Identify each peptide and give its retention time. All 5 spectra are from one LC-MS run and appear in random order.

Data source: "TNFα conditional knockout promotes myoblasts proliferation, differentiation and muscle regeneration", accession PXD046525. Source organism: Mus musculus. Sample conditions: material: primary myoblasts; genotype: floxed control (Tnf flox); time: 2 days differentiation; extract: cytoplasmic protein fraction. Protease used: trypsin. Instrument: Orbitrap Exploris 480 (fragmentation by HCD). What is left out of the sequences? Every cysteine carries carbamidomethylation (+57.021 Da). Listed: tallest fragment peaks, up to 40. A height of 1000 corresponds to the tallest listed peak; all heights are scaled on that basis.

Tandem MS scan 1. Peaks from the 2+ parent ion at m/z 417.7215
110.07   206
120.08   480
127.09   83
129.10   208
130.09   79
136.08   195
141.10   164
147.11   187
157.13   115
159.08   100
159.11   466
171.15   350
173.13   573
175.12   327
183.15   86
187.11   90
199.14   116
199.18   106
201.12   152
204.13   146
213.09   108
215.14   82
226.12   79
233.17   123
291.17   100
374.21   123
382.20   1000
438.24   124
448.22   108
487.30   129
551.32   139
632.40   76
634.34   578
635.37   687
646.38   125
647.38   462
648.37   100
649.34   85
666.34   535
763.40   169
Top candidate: APDLFGSK [98%]
Assignments: 120.08 imm F, 129.10 y1-18, 130.09 y1-17, 141.10 a2, 147.11 y1, 291.17 y3, 382.20 y7^2+, 438.24 y4, 551.32 y5, 666.34 y6, 763.40 y7
RT: 31.9 min

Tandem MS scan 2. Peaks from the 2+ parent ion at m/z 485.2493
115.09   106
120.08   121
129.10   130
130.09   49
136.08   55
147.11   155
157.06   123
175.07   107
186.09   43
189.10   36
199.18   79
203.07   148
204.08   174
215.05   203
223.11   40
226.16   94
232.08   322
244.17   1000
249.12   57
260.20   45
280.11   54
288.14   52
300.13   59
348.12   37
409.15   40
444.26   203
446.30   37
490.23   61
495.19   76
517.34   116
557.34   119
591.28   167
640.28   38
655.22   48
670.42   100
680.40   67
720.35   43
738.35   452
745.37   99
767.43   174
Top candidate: SDSYASVIK [99%]
Assignments: 129.10 y1-18, 130.09 y1-17, 136.08 imm Y, 147.11 y1, 175.07 a2, 203.07 b2, 260.20 y2, 446.30 y4, 517.34 y5, 680.40 y6, 767.43 y7
RT: 24.7 min

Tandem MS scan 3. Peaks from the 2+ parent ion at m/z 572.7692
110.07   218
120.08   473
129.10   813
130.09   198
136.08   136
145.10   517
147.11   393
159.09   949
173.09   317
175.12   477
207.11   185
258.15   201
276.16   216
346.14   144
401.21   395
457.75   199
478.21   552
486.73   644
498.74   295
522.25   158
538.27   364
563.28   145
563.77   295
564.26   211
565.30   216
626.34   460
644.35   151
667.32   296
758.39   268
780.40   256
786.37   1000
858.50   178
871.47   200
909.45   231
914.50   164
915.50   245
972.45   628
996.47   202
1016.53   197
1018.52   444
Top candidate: TAWCNSHLR [99%]
Assignments: 110.07 imm H, 145.10 a2, 159.09 imm W, 173.09 b2, 175.12 y1, 478.21 y7-17^2+, 486.73 y7^2+, 522.25 y8^2+, 563.77 precursor-18^2+, 564.26 precursor-17^2+, 626.34 y5, 786.37 y6, 972.45 y7
RT: 13.8 min

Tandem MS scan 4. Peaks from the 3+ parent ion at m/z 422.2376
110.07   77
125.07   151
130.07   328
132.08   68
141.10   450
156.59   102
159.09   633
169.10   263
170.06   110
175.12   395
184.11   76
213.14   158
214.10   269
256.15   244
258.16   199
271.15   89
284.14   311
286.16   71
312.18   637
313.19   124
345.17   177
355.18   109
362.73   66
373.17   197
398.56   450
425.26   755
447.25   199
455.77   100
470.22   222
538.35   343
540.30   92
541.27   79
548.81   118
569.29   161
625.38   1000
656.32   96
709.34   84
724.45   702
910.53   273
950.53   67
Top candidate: APWWVSLLHR [99%]
Assignments: 110.07 imm H, 141.10 a2, 156.59 y2^2+, 159.09 imm W, 169.10 b2, 175.12 y1, 213.14 y3^2+, 256.15 internal-PW-28, 258.16 internal-WV-28, 284.14 internal-PW, 286.16 internal-WV, 312.18 y2, 345.17 internal-WW-28, 355.18 b3, 362.73 y6^2+, 373.17 internal-WW, 398.56 y9^3+, 425.26 y3, 447.25 y7-17^2+, 455.77 y7^2+, 470.22 internal-PWW, 538.35 y4, 540.30 y8-17^2+, 548.81 y8^2+, 569.29 internal-PWWV, 625.38 y5, 656.32 internal-PWWVS, 709.34 b6-18, 724.45 y6, 910.53 y7
RT: 81.2 min

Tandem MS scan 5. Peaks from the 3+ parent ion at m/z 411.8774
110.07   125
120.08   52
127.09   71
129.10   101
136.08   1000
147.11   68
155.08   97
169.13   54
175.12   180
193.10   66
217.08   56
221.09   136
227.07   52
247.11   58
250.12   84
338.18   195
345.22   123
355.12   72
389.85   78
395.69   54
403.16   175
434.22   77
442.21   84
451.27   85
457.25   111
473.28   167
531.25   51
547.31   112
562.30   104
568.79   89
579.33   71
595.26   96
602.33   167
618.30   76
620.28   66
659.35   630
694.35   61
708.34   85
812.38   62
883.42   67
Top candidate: PGPVAGHSQMPR [99%]
Assignments: 110.07 imm H, 127.09 a2, 155.08 b2, 175.12 y1, 442.21 y8^2+, 568.79 y11^2+, 618.30 y5, 812.38 y7, 883.42 y8
RT: 11.3 min